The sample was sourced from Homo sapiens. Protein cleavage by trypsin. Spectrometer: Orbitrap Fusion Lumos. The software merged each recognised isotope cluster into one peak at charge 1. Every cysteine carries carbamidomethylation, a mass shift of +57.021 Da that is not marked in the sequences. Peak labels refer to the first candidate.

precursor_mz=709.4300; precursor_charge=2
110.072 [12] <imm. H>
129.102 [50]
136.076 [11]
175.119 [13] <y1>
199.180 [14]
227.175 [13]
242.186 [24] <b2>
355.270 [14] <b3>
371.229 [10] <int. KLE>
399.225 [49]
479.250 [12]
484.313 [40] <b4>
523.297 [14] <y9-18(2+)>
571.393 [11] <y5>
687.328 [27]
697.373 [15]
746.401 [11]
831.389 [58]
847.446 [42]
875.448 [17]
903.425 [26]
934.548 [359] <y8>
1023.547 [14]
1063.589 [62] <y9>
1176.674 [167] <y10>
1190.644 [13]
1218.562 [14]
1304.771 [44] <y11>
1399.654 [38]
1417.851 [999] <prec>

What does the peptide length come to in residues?
12 residues long.

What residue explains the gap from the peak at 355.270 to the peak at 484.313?
The match is glutamate (E): gap 129.043, residue mass 129.043.

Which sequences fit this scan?
#1 LKLEPHEGLLLR 99%

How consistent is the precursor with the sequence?
From the calculated m/z, 709.4299, an error of +0.1 ppm follows.

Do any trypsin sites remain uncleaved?
1 (after K2).